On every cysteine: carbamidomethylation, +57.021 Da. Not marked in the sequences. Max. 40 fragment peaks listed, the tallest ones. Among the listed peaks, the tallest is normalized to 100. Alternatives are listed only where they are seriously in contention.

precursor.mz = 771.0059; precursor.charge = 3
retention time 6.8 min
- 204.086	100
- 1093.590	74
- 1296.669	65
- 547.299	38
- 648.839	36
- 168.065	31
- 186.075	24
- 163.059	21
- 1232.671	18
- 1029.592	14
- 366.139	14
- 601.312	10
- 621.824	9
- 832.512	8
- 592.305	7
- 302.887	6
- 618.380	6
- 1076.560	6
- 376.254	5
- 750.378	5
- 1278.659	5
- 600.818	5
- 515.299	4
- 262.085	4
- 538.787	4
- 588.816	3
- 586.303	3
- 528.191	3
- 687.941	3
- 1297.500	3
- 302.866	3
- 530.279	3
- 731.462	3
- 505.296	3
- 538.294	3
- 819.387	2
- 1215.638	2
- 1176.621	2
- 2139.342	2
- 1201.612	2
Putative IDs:
#1 N(HexNAc2Hex5)M(ox)TILETKK as its M+1 isotope: 90%
Modifications: an N-glycan of composition HexNAc2Hex5 on N1 and oxidation on M2
Intensity explained: 75%
Bonds covered: 6 of 8
Protein: Laminin subunit alpha-2 (Lama2, Q60675)
Residues: 1806-1814
Neutral mass: 2309.996 Da (M+1 peak)
Ion assignments:
- 204.086	100 = HexNAc
- 1093.590	74 = Y0
- 1296.669	65 = Y1
- 547.299	38 = Y0++
- 648.839	36 = Y1++
- 168.065	31 = HexNAc-2H2O
- 186.075	24 = HexNAc-H2O
- 163.059	21 = ?
- 1232.671	18 = ?
- 1029.592	14 = ?
- 366.139	14 = HexHexNAc
- 601.312	10 = ?
- 621.824	9 = ?
- 832.512	8 = y7
- 592.305	7 = ?
- 302.887	6 = ?
- 618.380	6 = y5
- 1076.560	6 = ?
- 376.254	5 = y3
- 750.378	5 = Y2++
- 1278.659	5 = ?
- 600.818	5 = ?
- 515.299	4 = ?
- 262.085	4 = b2
- 538.787	4 = ?
- 588.816	3 = ?
- 586.303	3 = ?
- 528.191	3 = Hex2HexNAc
- 687.941	3 = ?
- 1297.500	3 = ?
- 302.866	3 = ?
- 530.279	3 = ?
- 731.462	3 = y6
- 505.296	3 = y4
- 538.294	3 = ?
- 819.387	2 = b7
- 1215.638	2 = ?
- 1176.621	2 = ?
- 2139.342	2 = ?
- 1201.612	2 = ?

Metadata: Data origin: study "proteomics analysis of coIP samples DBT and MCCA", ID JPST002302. Sample source (organism): Mus musculus. Recorded for this sample: genotype: wild type; treatment: anti-MCCA antibody pull-down. Proteins were cut into peptides with trypsin. Run on Q Exactive, fragmented with HCD.